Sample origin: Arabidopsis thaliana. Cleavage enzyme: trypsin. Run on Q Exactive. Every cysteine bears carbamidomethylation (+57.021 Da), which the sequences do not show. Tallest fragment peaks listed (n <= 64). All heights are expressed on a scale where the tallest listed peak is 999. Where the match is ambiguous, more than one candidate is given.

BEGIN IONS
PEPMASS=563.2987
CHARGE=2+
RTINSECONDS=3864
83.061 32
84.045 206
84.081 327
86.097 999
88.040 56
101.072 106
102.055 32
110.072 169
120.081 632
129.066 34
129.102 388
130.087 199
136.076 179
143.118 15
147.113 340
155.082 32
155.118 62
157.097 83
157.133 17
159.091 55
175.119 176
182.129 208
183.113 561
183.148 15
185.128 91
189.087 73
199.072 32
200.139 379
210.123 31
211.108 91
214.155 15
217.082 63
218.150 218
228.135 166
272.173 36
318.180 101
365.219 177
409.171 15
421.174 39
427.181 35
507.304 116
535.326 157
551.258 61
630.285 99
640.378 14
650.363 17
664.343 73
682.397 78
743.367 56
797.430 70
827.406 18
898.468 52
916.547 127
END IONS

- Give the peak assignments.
  147.113 is y1 +K; 218.150 is y2 +A; 365.219 is y3 +F; 535.326 is y5 +GL; 682.397 is y6 +F; 898.468 is y8 +DT; 228.135 is b2 +QV; 129.102 is y1-H2O; 130.087 is y1-NH3; 210.123 is b2-H2O; 211.108 is b2-NH3; 427.181 is b4-NH3; 630.285 is b6-H2O; 743.367 is b7-H2O; 101.072 is a1; 200.139 is a2; 189.087 is int DT-CO; 199.072 is int DT-H2O; 217.082 is int DT; 318.180 is int FGL; 421.174 is int DTFG; 84.045 is immonium Q-NH3; 84.081 is immonium K-NH3; 86.097 is immonium L/I; 88.040 is immonium D; 120.081 is immonium F

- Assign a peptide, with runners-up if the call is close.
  {"QVDTFGLFAK": "very high"}